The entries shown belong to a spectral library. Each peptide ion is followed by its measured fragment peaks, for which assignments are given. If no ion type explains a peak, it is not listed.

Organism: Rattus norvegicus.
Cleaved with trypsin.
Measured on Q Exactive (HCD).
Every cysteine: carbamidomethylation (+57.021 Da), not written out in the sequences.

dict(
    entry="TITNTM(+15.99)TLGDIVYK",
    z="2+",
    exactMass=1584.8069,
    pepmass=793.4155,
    moz=[143.117, 147.113, 171.113, 187.144, 198.088, 215.139, 216.098, 299.135, 310.176, 316.187, 317.145, 409.246, 522.331, 677.344, 677.837, 694.380, 807.459, 908.508, 1055.535, 1156.583, 1206.630, 1253.617, 1270.626, 1307.690, 1354.651, 1371.683],
    y=[0.06, 0.15, 0.04, 1.00, 0.07, 0.39, 0.20, 0.05, 0.35, 0.08, 0.08, 0.11, 0.13, 0.05, 0.07, 0.34, 0.13, 0.24, 0.17, 0.15, 0.05, 0.05, 0.09, 0.11, 0.06, 0.22],
    assignment=["int LG-28", "y1", "int LG", "a2", "int TN-18", "b2", "int TN", "int TNT-18", "y2", "b3", "int TNT", "y3", "y4", "y6-17", "y12-17(2+)", "y6", "y7", "y8", "y9", "y10", "y11-64", "y11-17", "y11", "y12-64", "y12-17", "y12"]
)
Est. probability: 99%

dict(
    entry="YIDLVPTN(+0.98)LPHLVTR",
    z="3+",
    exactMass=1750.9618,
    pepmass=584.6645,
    moz=[171.113, 173.129, 175.119, 183.113, 199.108, 201.124, 229.119, 249.160, 277.155, 314.133, 328.189, 342.202, 392.181, 427.220, 488.320, 574.831, 722.430, 835.508, 836.513, 950.534, 1051.593, 1148.644],
    y=[0.20, 0.13, 0.12, 0.07, 0.18, 0.48, 0.53, 1.00, 0.18, 0.33, 0.11, 0.07, 0.43, 0.12, 0.10, 0.15, 0.66, 0.10, 0.11, 0.15, 0.16, 0.42],
    assignment=["int PT-28", "int VT-28", "y1", "int VT-18", "int PT", "int VT", "int ID", "a2", "b2", "int PTN(+0.98)", "int DLV", "int IDL", "b3", "int PTN(+0.98)L", "y4", "y10(2+)", "y6", "y7", "y7 iso1", "y8", "y9", "y10"]
)
Est. probability: 98%

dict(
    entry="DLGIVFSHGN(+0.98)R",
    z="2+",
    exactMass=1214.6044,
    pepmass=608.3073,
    moz=[158.092, 175.119, 201.123, 229.118, 286.140, 290.145, 347.166, 360.226, 371.229, 399.224, 484.224, 571.258, 718.322, 817.396, 987.496],
    y=[0.10, 0.55, 0.75, 0.48, 1.00, 0.10, 0.15, 0.13, 0.14, 0.20, 0.11, 0.26, 0.65, 0.82, 0.41],
    assignment=["y1-17", "y1", "a2", "b2", "b3", "y2", "y3", "int IVF", "a4", "b4", "y4", "y5", "y6", "y7", "y9"]
)
Est. probability: 99%